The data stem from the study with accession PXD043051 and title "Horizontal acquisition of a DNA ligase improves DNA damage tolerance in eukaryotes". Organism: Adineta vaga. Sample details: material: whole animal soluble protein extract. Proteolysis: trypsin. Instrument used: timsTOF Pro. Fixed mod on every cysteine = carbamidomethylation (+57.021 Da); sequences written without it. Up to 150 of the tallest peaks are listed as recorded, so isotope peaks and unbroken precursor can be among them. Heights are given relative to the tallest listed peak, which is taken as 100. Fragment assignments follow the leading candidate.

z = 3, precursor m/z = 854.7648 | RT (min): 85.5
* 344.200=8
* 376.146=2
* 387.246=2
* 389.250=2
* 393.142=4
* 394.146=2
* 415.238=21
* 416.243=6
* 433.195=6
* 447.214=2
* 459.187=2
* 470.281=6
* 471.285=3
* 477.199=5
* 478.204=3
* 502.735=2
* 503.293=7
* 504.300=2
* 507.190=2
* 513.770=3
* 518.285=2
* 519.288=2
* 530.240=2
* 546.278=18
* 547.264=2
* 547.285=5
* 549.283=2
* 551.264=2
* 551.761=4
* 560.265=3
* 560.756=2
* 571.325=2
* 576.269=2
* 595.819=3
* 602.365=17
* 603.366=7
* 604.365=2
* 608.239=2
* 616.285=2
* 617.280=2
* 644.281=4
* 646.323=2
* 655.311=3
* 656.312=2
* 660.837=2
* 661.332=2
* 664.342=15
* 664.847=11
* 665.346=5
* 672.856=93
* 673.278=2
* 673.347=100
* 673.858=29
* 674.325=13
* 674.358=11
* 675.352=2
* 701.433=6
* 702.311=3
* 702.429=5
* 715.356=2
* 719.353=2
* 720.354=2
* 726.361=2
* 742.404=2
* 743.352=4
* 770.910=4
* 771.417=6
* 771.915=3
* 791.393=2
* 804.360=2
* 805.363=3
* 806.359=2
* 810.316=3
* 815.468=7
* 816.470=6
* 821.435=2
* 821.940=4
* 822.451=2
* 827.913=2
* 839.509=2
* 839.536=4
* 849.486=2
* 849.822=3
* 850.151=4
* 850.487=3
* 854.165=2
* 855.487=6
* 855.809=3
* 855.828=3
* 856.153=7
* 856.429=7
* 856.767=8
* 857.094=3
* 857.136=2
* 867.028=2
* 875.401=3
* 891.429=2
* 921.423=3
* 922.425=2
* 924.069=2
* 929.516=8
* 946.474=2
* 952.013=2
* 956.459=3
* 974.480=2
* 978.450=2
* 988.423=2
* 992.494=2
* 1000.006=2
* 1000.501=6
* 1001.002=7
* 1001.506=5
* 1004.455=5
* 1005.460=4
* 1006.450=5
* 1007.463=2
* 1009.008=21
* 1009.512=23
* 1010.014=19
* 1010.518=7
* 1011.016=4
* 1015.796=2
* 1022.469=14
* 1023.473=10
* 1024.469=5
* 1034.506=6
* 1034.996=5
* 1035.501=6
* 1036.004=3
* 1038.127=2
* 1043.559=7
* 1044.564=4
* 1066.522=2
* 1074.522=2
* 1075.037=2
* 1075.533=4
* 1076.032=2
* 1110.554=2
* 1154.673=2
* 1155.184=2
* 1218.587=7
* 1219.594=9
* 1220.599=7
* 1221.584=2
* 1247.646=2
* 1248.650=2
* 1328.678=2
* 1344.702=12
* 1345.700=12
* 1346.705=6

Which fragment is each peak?
389.250 [y3]; 503.293 [y4]; 602.365 [y5]; 701.433 [y6]; 815.468 [y7]; 929.516 [y8]; 1043.559 [y9]; 595.819 [y10^2]; 1247.646 [y11]; 1344.702 [y12]; 672.856 [y12^2]; 770.910 [y14^2]; 821.435 [y15^2]; 1009.008 [y18^2]; 1074.522 [y19^2]; 344.200 [b3]; 415.238 [b4]; 546.278 [b5]; 921.423 [b8]; 1022.469 [b9]; 1218.587 [b11]; 513.770 [y9-NH3^2]; 664.342 [y12-NH3^2]; 1000.006 [y18-H2O^2]; 1000.501 [y18-NH3^2]; 1004.455 [b9-H2O]; 518.285 [a5]; 477.199 [int PYDT]; 507.190 [int MPYD]; 530.240 [int PGFNN]; 644.281 [int PGFNNN]; 416.243 [b4 13C]; 478.204 [int PYDT 13C]; 504.300 [y4 13C]; 547.285 [b5 13C]; 603.366 [y5 13C]; 604.365 [y5 13C2]; 664.847 [y12-NH3^2 13C]; 665.346 [y12-NH3^2 13C2]; 771.417 [y14^2 13C]; 771.915 [y14^2 13C2]; 816.470 [y7 13C]; 821.940 [y15^2 13C]; 922.425 [b8 13C]; 1001.002 [y18-NH3^2 13C]; 1001.506 [y18-NH3^2 13C2]; 1005.460 [b9-H2O 13C]; 1009.512 [y18^2 13C]; 1010.014 [y18^2 13C2]; 1010.518 [y18^2 13C3]; 1023.473 [b9 13C]; 1024.469 [b9 13C2]; 1044.564 [y9 13C]; 1219.594 [b11 13C]; 1220.599 [b11 13C2]; 1248.650 [y11 13C]; 1345.700 [y12 13C]; 1346.705 [y12 13C2]

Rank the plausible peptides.
VIMAMPYDTPVPGFNNNVVNTLR, very strong

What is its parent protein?
Alpha-1,4 glucan phosphorylase (EDS130_LOCUS32991, A0A815GW84, Adineta ricciae), residues 226 to 248; it is shared, with other genes numbering 10.

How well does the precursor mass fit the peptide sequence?
Theory gives m/z 854.7663; the error is then -1.7 ppm.